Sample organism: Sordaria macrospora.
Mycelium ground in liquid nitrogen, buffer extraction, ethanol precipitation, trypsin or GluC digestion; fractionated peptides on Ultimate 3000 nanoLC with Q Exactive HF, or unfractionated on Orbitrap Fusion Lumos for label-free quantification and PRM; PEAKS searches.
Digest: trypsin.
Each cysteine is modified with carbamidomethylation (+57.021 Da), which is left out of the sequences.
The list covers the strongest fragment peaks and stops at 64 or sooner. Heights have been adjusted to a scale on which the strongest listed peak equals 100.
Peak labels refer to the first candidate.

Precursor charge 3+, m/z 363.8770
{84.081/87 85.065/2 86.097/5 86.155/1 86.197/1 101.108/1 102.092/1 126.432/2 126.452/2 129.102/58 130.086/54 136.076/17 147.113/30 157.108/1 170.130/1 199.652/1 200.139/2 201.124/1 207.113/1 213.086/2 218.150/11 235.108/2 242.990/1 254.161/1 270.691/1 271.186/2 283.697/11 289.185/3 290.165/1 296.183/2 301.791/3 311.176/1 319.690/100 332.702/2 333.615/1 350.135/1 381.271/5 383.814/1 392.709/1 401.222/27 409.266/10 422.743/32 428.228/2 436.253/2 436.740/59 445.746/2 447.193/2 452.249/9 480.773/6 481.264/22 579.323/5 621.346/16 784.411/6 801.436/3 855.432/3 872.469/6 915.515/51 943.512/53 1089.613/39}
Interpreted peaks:
84.081	imm(K-NH3)
86.097	imm(L/I)
101.108	imm(K)
129.102	y1-H2O
130.086	y1-NH3
136.076	imm(Y)
147.113	y1
157.108	b2²⁺
200.139	y2-H2O
201.124	y2-NH3
207.113	internal YA-CO
213.086	internal PD
218.150	y2
235.108	internal YA
289.185	y3
296.183	b2-NH3
311.176	b5-NH3²⁺
319.690	b5²⁺
350.135	internal DYA
392.709	b6-NH3²⁺
401.222	b6²⁺
409.266	b3-NH3
428.228	b7-NH3²⁺
436.740	b7²⁺
452.249	y4
621.346	b5-NH3
784.411	b6-NH3
801.436	b6
872.469	b7
915.515	a8
943.512	b8
1089.613	parent
Sequences that fit:
1. RRLPDYAAK (0.99)
Modified residues: none
Molecular formula: C48H80N16O13
Theoretical neutral mass: 1088.6091 Da
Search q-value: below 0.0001
Protein: ATP citrate synthase (acl1, A0A8S8ZNB4)
Residues: 440-448
Taxon: Sordaria macrospora
Neutral mass: 1088.609 Da
Order not shown by the fragments: L3-D5